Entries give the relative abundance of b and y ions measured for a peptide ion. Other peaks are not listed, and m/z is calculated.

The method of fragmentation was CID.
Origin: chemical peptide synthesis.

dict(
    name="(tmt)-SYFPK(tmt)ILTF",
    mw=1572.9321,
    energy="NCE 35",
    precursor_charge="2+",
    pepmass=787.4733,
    productMz=np.array([317.202,480.266,541.326,597.868,627.334,654.410,704.934,724.387,850.560,947.613,1081.645,1094.681,1194.729,1257.745,1307.813]),
    I=np.array([800,1999,3200,6201,3200,9999,6000,200,300,4899,200,1899,300,1000,200]),
    ion=["b(1)","b(2)","b(5)²⁺","b(6)²⁺","b(3)","b(7)²⁺","b(8)²⁺","b(4)","y(5)","y(6)","b(5)","y(7)","b(6)","y(8)","b(7)"]
)

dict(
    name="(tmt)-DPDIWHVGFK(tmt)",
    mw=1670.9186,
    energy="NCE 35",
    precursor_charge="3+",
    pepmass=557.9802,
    productMz=np.array([345.197,376.276,408.750,442.250,497.253,501.790,523.344,546.787,575.298,580.366,648.832,664.372,670.361,679.434,816.493,856.440]),
    I=np.array([1800,1000,2400,100,9999,400,1500,5698,1400,8500,500,800,900,3701,400,2400]),
    ion=["b(1)","y(1)","y(5)²⁺","b(2)","b(6)²⁺","y(6)²⁺","y(2)","b(7)²⁺","b(8)²⁺","y(3)","b(9)²⁺","y(9)²⁺","b(4)","y(4)","y(5)","b(5)"]
)

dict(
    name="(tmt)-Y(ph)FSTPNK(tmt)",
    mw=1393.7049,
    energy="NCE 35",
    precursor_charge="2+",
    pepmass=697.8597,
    productMz=np.array([376.276,461.763,473.200,490.319,587.371,620.268,688.419,707.300,775.451,808.348,905.401,922.520,1019.444]),
    I=np.array([1999,700,2900,500,9999,2400,6000,200,1800,1300,400,3100,1400]),
    ion=["y(1)","y(6)²⁺","b(1)","y(2)","y(3)","b(2)","y(4)","b(3)","y(5)","b(4)","b(5)","y(6)","b(6)"]
)

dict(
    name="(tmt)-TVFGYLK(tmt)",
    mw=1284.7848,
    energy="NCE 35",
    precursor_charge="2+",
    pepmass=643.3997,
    productMz=np.array([331.218,376.276,430.286,489.360,577.355,634.376,652.423,709.445,797.440,856.513,910.524,955.581]),
    I=np.array([4675,5253,6044,3022,4245,9999,2158,6186,2661,7192,3957,3452]),
    ion=["b(1)","y(1)","b(2)","y(2)","b(3)","b(4)","y(3)","y(4)","b(5)","y(5)","b(6)","y(6)"]
)

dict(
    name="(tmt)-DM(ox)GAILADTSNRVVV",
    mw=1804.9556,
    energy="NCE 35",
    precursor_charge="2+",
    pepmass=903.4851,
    productMz=np.array([345.197,733.375,745.877,774.447,795.411,844.946,846.459,960.511,1032.523,1073.595,1186.679,1461.773]),
    I=np.array([1333,1333,1333,9999,1999,3999,1333,1333,4665,1333,666,666]),
    ion=["b(1)","b(5)","b(12)²⁺","y(7)","b(13)²⁺","b(14)²⁺","b(6)","y(9)","b(8)","y(10)","y(11)","y(14)"]
)

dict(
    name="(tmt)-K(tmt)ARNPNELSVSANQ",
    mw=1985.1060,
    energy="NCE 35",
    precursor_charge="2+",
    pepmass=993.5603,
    productMz=np.array([419.188,518.257,587.428,605.289,634.877,658.465,664.831,691.419,700.350,718.373,734.935,784.470,814.566,827.986,847.416,863.504,920.526,928.609,961.458,1058.511,1139.705,1172.554,1268.748,1328.655,1381.832,1399.692,1468.864,1567.932,1654.964,1726.001]),
    I=np.array([100,200,1000,200,2099,200,100,1200,500,300,2199,3000,700,3000,900,3701,9999,1400,3100,400,300,200,1100,200,800,800,300,500,200,200]),
    ion=["y(4)","y(5)","b(1)","y(6)","b(7)²⁺","b(2)","y(12)²⁺","b(8)²⁺","y(13)²⁺","y(7)","b(9)²⁺","b(10)²⁺","b(3)","b(11)²⁺","y(8)","b(12)²⁺","b(13)²⁺","b(4)","y(9)","y(10)","b(6)","y(11)","b(7)","y(12)","b(8)","y(13)","b(9)","b(10)","b(11)","b(12)"]
)

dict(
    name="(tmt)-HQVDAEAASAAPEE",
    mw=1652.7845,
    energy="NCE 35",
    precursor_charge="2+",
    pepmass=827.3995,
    productMz=np.array([374.156,445.193,490.754,516.230,526.272,569.788,594.356,603.262,605.307,640.825,674.299,689.352,709.383,745.336,753.873,780.420,909.463,980.500,1051.537,1138.569,1209.606,1280.643]),
    I=np.array([5000,1100,1100,100,1100,400,100,300,500,1999,300,200,300,200,600,200,500,500,1400,600,1400,9999]),
    ion=["y(3)","y(4)","b(7)²⁺","y(5)","b(8)²⁺","b(9)²⁺","b(3)","y(6)","b(10)²⁺","b(11)²⁺","y(7)","b(12)²⁺","b(4)","y(8)","b(13)²⁺","b(5)","b(6)","b(7)","b(8)","b(9)","b(10)","b(11)"]
)

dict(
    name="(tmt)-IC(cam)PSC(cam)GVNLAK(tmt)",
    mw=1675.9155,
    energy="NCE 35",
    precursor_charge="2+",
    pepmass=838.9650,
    productMz=np.array([343.254,376.276,447.313,495.784,503.285,539.300,560.397,587.826,600.338,667.842,674.440,687.370,773.508,847.400,904.422,990.560,1003.490,1077.592,1117.533,1174.645,1230.617,1301.654,1334.676]),
    I=np.array([3999,5200,1899,100,5497,1100,1300,500,300,1500,3601,1200,1700,500,2099,1300,2099,1100,1400,9999,1600,3100,6098]),
    ion=["b(1)","y(1)","y(2)","y(7)²⁺","b(2)","y(8)²⁺","y(3)","y(9)²⁺","b(3)","y(10)²⁺","y(4)","b(4)","y(5)","b(5)","b(6)","y(7)","b(7)","y(8)","b(8)","y(9)","b(9)","b(10)","y(10)"]
)

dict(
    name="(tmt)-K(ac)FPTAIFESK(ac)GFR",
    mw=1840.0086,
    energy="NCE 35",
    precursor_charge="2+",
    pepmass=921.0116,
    productMz=np.array([322.187,379.209,400.276,547.344,548.793,549.314,603.342,636.346,644.397,647.843,721.377,745.445,765.389,816.482,912.457,929.566,1025.542,1076.634,1096.579,1197.626,1205.677,1292.709,1294.679,1441.747,1462.814,1519.836,1666.904]),
    I=np.array([100,200,5297,5200,1800,700,400,3300,100,300,400,1200,500,1600,3300,1100,1500,1200,1200,600,2199,700,9999,3798,200,300,300]),
    ion=["y(2)","y(3)","b(1)","b(2)","y(9)²⁺","y(4)","b(8)²⁺","y(5)","b(3)","y(11)²⁺","y(12)²⁺","b(4)","y(6)","b(5)","y(7)","b(6)","y(8)","b(7)","y(9)","y(10)","b(8)","b(9)","y(11)","y(12)","b(10)","b(11)","b(12)"]
)

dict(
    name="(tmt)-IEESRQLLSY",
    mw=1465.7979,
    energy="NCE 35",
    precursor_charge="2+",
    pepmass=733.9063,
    productMz=np.array([269.113,343.254,390.224,422.740,472.297,486.769,495.281,543.311,562.783,599.853,601.339,623.340,643.369,688.371,779.441,844.473,866.473,972.531,995.516,1085.615,1124.558,1198.699]),
    I=np.array([588,1471,147,1617,3235,1765,147,4265,294,9999,6176,147,9560,1177,441,882,6469,294,2793,882,3381,882]),
    ion=["y(2)","b(1)","y(6)²⁺","b(5)²⁺","b(2)","b(6)²⁺","y(4)","b(7)²⁺","y(9)²⁺","b(8)²⁺","b(3)","y(5)","b(9)²⁺","b(4)","y(6)","b(5)","y(7)","b(6)","y(8)","b(7)","y(9)","b(8)"]
)

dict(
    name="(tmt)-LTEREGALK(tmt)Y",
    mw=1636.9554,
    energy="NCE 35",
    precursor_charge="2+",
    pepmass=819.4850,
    productMz=np.array([343.254,444.302,533.316,539.339,573.345,597.838,648.361,652.423,723.460,728.948,729.446,780.482,858.488,909.524,915.510,986.547,1065.625,1099.631,1194.668,1295.716]),
    I=np.array([700,500,2400,1800,1500,400,500,800,500,9999,5898,2900,1200,1700,200,700,1700,1200,200,900]),
    ion=["b(1)","b(2)","y(7)²⁺","y(2)","b(3)","y(8)²⁺","y(9)²⁺","y(3)","y(4)","b(9)²⁺","b(4)","y(5)","b(5)","y(6)","b(6)","b(7)","y(7)","b(8)","y(8)","y(9)"]
)

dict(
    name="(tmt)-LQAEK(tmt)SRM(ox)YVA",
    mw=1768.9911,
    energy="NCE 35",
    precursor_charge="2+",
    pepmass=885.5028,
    productMz=np.array([343.254,471.313,499.222,542.350,550.310,614.831,636.395,650.350,655.323,671.393,709.913,714.379,742.355,791.445,840.979,1028.651,1099.613,1115.682,1228.656,1271.784,1299.693,1427.751]),
    I=np.array([800,1100,200,800,700,200,3899,500,100,2800,1500,1000,500,4399,9999,1000,1800,400,600,400,700,600]),
    ion=["b(1)","b(2)","y(4)","b(3)","y(7)²⁺","y(8)²⁺","b(7)²⁺","y(9)²⁺","y(5)","b(4)","b(8)²⁺","y(10)²⁺","y(6)","b(9)²⁺","b(10)²⁺","b(5)","y(7)","b(6)","y(8)","b(7)","y(9)","y(10)"]
)

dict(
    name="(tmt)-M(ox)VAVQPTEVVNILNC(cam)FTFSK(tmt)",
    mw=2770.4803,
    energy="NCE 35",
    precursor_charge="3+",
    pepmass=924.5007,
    productMz=np.array([356.216,376.276,377.206,429.750,463.308,476.274,509.765,547.311,566.787,610.376,623.329,646.380,679.871,711.424,736.892,774.438,786.426,858.492,871.491,900.482,951.006,972.539,999.532,1018.523,1063.561,1101.581,1132.566,1148.614,1198.148,1200.650,1245.650,1299.718,1358.734,1413.761,1472.777,1526.845,1571.845,1639.929,1753.972]),
    I=np.array([445,9999,2444,445,8002,1778,667,667,445,5111,889,2889,1778,4666,3334,8887,667,5111,2222,1556,889,667,889,2444,1111,2001,6445,1111,8002,1556,3556,4666,667,889,2222,2222,222,667,445]),
    ion=["y(4)²⁺","y(1)","b(1)","y(5)²⁺","y(2)","b(2)","y(6)²⁺","b(3)","y(7)²⁺","y(3)","y(8)²⁺","b(4)","y(9)²⁺","y(4)","y(10)²⁺","b(5)","y(11)²⁺","y(5)","b(6)","y(13)²⁺","y(14)²⁺","b(7)","y(15)²⁺","y(6)","y(16)²⁺","b(8)","y(7)","y(18)²⁺","y(19)²⁺","b(9)","y(8)","b(10)","y(9)","b(11)","y(10)","b(12)","y(11)","b(13)","b(14)"]
)